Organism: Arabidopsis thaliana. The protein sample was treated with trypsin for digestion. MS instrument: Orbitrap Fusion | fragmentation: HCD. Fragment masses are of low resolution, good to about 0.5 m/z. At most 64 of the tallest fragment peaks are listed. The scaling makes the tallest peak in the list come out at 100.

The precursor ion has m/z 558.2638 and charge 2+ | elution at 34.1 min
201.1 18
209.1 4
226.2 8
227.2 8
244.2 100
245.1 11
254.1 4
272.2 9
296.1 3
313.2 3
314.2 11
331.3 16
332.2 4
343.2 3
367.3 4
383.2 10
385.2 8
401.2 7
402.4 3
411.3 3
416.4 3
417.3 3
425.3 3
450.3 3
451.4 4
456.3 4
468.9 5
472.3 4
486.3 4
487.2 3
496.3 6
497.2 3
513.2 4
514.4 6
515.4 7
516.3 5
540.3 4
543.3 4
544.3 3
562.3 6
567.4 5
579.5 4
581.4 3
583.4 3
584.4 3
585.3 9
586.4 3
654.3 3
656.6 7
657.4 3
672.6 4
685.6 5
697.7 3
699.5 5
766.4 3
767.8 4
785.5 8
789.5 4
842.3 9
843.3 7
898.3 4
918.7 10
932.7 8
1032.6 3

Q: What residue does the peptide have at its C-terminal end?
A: Glutamine, written Q.

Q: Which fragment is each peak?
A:
b2 201.1
y2-H2O 226.2
y2 or a3 244.2
b3-H2O 254.1
b3 272.2
y3-H2O 313.2
y3-NH3 314.2
y3 331.3
b4-H2O 383.2
b4 401.2
a5 486.3
b5-H2O 496.3
y5-H2O 513.2
b5 514.4
b6-H2O 567.4
b6 585.3
b6 isotope 586.4
b8 785.5

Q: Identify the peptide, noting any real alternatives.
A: EAAELAAESPQ (confident)

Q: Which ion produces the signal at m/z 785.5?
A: Assignment for m/z 785.5: b8, i.e. the first 8 residues (EAAELAAE), charge 1+.

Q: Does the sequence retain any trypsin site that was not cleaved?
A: There are none.

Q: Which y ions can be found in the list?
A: y3.

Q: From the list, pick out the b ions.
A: b2, b3, b4, b5, b6 and b8.